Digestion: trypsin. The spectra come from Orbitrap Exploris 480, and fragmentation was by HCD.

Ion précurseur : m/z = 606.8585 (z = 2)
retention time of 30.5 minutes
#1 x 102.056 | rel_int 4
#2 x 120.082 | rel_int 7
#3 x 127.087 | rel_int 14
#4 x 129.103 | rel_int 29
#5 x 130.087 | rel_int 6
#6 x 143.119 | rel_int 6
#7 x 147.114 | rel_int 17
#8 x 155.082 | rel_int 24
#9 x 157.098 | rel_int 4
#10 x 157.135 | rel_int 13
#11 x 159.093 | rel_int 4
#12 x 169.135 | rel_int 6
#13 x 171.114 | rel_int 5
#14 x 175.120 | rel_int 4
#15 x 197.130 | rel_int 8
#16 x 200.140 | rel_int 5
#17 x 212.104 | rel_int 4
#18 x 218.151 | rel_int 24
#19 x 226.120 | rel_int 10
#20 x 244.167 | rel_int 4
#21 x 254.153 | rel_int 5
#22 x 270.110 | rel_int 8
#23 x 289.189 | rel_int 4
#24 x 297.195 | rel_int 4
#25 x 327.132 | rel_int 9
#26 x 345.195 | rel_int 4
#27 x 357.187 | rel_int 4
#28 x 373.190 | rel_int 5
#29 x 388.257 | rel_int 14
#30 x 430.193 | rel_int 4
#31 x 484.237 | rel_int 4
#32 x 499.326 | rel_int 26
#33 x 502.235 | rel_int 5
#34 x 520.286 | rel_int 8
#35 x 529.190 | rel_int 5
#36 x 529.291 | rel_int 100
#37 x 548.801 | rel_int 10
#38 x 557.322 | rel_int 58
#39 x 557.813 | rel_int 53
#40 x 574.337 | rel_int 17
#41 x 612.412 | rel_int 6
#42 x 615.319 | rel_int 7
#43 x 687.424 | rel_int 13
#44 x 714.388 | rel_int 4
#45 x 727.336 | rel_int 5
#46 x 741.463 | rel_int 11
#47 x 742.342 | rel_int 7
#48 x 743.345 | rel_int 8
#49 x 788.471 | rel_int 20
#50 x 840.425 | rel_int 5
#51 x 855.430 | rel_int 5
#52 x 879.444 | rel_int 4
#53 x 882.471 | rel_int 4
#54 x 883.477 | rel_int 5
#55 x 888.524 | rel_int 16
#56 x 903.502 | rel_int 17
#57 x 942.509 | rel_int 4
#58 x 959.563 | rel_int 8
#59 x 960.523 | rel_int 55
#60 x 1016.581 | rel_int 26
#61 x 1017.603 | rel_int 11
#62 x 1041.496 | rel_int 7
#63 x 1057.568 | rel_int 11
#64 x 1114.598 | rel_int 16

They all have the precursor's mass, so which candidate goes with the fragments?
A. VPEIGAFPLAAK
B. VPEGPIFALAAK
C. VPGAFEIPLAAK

Selected: C, VPGAFEIPLAAK. Series b and y, matched ions: 8 for A, 6 for B and 12 for C.

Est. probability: 99%
Identified fragments: 102.056 E immonium, 120.082 F immonium, 129.103 y1-H2O, 130.087 y1-NH3, 147.114 y1, 169.135 a2, 197.130 b2, 200.140 y2-H2O, 218.151 y2, 226.120 internal PGA, 254.153 b3, 289.189 y3, 373.190 internal PGAF, 499.326 y5, 502.235 internal PGAFE, 557.322 y11^2, 612.412 y6, 615.319 internal PGAFEI, 714.388 b7, 888.524 y8, 959.563 y9, 1016.581 y10
Probably mixed in: VGPGDTLWGIAK, charge 2, m/z 607.34; its peaks: 157.098 b2, 388.257 y4, 574.337 y5, 687.424 y6, 788.471 y7, 903.502 y8, 960.523 y9, 1057.568 y10, 1114.598 y11